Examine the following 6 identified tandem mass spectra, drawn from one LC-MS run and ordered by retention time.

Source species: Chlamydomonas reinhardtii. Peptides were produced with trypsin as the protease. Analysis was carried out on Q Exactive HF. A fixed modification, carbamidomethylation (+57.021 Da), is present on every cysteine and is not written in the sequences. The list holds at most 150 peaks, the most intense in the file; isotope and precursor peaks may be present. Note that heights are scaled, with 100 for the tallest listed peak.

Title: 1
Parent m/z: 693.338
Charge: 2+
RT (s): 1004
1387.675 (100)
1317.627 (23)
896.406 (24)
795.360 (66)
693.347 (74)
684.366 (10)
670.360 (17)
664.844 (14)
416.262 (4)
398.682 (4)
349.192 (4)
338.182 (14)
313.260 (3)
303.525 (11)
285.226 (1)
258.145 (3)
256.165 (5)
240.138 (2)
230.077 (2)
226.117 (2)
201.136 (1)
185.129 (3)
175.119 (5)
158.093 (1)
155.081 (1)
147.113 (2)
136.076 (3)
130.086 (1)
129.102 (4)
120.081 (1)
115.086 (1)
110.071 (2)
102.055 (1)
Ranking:
1. LAAAYTPSSADYR, 0.99
Share of listed intensity explained: 34%
Bond coverage: 6 of 12
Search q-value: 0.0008
Neutral mass: 1384.661 Da
Peak assignments: 175.12 (y_1), 338.18 (y_2), 795.36 (y_7), 896.41 (y_8), 185.13 (b_2), 256.17 (b_3), 158.09 (y_1-NH3), 670.36 (b_7-H2O), 136.08 (Imm-Y)

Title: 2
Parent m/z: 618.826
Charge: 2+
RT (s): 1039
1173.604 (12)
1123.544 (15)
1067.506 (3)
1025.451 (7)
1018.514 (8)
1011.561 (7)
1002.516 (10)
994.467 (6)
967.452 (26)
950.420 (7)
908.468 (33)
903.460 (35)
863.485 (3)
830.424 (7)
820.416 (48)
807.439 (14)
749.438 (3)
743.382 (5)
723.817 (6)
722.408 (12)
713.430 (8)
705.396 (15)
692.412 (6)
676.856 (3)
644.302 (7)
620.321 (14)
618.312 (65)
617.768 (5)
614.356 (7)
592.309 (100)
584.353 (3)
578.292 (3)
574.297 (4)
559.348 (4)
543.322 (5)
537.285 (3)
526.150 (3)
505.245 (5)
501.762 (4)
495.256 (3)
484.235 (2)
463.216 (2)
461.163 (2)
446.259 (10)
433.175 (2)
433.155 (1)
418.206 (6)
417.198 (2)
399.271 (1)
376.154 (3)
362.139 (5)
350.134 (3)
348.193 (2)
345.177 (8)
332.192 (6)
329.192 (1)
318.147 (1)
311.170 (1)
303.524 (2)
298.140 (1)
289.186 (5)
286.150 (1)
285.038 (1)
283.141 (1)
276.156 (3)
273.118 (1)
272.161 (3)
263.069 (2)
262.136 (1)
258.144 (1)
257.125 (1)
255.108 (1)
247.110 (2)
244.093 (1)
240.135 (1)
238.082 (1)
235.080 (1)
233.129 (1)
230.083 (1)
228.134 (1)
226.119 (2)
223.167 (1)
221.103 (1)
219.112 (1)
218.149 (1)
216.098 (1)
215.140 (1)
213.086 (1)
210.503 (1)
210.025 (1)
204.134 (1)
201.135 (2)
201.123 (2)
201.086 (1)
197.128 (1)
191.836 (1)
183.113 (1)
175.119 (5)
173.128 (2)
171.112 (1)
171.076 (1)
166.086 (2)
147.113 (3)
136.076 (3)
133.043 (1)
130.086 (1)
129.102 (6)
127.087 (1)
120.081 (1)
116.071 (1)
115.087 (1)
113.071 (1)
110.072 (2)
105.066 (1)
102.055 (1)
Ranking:
1. LSQGEYIAVEK, 0.99
Share of listed intensity explained: 17%
Bond coverage: 8 of 10
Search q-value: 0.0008
Neutral mass: 1235.637 Da
Peak assignments: 147.11 (y_1), 276.16 (y_2), 446.26 (y_4), 559.35 (y_5), 722.41 (y_6), 908.47 (y_8), 1123.54 (y_10), 201.12 (b_2), 129.10 (y_1-H2O), 130.09 (y_1-NH3), 258.14 (y_2-H2O), 1018.51 (y_9-H2O), 183.11 (b_2-H2O), 311.17 (b_3-H2O), 173.13 (a_2), 255.11 (int. SQG-H2O), 273.12 (int. SQG), 348.19 (int. YIA), 350.13 (int. GEY), 463.22 (int. GEYI), 102.06 (Imm-E), 136.08 (Imm-Y)
Another precursor seems to contribute: TAVM[Oxidation]DIPYGGAK, charge 2, m/z 619.81; its peaks: 218.15 (y_2), 272.16 (b_3), 332.19 (y_4), 495.26 (y_5), 592.31 (y_6), 705.40 (y_7), 820.42 (y_8), 967.45 (y_9)

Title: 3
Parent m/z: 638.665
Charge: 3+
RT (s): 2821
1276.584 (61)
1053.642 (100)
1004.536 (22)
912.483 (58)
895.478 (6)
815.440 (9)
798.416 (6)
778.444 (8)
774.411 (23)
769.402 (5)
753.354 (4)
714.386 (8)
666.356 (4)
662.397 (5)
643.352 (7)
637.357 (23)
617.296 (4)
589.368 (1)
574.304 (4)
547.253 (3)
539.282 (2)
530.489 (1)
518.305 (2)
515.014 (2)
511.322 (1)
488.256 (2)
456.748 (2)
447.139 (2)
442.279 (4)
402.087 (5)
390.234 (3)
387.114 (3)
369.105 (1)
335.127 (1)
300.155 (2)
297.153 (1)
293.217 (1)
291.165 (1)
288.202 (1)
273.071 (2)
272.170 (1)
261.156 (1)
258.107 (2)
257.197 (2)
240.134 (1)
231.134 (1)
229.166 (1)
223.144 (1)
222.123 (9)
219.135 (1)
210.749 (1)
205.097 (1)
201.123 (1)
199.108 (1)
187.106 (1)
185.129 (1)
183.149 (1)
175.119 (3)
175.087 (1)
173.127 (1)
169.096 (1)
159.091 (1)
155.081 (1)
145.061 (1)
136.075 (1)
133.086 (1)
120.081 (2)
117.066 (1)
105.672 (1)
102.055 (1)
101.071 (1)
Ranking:
1. AADVGVTGMTVPTASNPLGR, 0.90
Share of listed intensity explained: 24%
Bond coverage: 7 of 19
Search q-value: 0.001
Neutral mass: 1912.973 Da
Peak assignments: 175.12 (y_1), 442.28 (y_4), 643.35 (y_6), 714.39 (y_7), 815.44 (y_8), 912.48 (y_9), 456.75 (y_9 2+), 258.11 (b_3), 798.42 (y_8-NH3), 895.48 (y_9-NH3)

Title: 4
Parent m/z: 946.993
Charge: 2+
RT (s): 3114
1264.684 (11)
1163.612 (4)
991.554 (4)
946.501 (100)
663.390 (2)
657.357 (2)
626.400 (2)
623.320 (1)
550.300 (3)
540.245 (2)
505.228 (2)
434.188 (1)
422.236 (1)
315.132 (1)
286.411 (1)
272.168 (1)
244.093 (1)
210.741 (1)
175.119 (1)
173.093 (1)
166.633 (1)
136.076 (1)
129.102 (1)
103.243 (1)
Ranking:
1. ADGAAATATTAATGVLGAGFAK, 0.90
Share of listed intensity explained: 18%
Bond coverage: 7 of 21
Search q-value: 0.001
Neutral mass: 1891.971 Da
Peak assignments: 422.24 (y_4), 550.30 (y_6), 663.39 (y_7), 991.55 (y_11), 1264.68 (y_14), 244.09 (b_3), 315.13 (b_4), 129.10 (y_1-H2O), 540.25 (b_7-H2O), 173.09 (int. AT)

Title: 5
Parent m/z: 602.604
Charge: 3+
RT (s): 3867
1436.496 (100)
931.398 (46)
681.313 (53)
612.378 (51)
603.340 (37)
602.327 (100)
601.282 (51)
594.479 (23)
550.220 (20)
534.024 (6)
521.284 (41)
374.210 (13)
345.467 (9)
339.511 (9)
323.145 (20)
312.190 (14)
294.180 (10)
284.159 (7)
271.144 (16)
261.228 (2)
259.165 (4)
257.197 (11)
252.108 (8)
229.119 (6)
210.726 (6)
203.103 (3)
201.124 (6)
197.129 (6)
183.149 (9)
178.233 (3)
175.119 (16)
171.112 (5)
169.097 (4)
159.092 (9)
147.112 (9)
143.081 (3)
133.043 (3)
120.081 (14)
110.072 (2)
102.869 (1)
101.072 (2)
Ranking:
1. FSWEVEPSYCFQAR, 0.90
Share of listed intensity explained: 29%
Bond coverage: 6 of 13
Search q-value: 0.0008
Neutral mass: 1804.790 Da
Peak assignments: 175.12 (y_1), 374.21 (y_3), 521.28 (y_4), 681.31 (y_5), 931.40 (y_7), 550.22 (b_4), 101.07 (Imm-Q), 120.08 (Imm-F), 133.04 (Imm-C(cam)), 159.09 (Imm-W)

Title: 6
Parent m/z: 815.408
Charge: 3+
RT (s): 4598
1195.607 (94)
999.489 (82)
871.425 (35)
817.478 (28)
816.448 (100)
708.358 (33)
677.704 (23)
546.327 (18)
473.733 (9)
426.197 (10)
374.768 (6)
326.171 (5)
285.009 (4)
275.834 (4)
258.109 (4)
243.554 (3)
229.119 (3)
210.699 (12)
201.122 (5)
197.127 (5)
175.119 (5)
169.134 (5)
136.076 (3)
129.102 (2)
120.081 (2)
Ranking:
1. DLPVPAGEAAAADAPVQYSADFIR, 0.90
Share of listed intensity explained: 58%
Bond coverage: 7 of 23
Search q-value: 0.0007
Neutral mass: 2443.202 Da
Peak assignments: 175.12 (y_1), 708.36 (y_6), 871.43 (y_7), 999.49 (y_8), 1195.61 (y_10), 229.12 (b_2), 326.17 (b_3), 201.12 (a_2), 169.13 (int. PV-CO), 197.13 (int. PV), 258.11 (int. AGE), 426.20 (int. PAGEA), 120.08 (Imm-F), 136.08 (Imm-Y)